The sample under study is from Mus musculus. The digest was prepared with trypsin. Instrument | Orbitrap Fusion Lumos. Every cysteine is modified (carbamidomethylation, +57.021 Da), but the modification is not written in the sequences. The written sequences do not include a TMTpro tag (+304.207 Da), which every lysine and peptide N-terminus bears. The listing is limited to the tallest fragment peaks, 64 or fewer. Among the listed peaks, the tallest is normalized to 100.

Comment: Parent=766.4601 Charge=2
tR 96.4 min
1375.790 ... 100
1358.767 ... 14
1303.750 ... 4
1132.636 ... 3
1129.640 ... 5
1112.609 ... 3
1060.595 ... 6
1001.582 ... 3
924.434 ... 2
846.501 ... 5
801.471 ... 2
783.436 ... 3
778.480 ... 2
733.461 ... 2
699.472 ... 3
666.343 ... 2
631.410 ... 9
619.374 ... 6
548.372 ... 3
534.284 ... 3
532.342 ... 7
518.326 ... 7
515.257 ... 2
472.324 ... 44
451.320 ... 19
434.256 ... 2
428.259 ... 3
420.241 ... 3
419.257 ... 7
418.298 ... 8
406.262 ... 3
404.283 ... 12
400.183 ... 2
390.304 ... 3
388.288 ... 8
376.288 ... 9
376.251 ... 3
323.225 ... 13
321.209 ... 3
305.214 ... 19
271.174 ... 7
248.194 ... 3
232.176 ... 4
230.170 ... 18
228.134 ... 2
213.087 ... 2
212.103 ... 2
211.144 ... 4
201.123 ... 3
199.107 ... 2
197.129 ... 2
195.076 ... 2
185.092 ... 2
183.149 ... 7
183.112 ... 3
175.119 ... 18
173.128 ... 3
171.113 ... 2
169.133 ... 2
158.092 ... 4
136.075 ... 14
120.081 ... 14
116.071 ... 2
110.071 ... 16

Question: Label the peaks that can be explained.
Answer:
y4: 472.324
cleaved tag: 305.214
y1: 175.119
b1: 404.283
a1: 376.288
b2: 532.342
y2-NH3: 271.174
b3: 619.374
b7: 1060.595
b5: 846.501
y1-NH3: 158.092
y7-NH3: 783.436
int. NVDA: 400.183

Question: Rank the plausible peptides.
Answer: VQSLNVDAIIR
Reliability: high, 99%
Other contenders: n/a

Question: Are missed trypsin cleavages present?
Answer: Zero missed sites.

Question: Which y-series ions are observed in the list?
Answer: y1 and y4.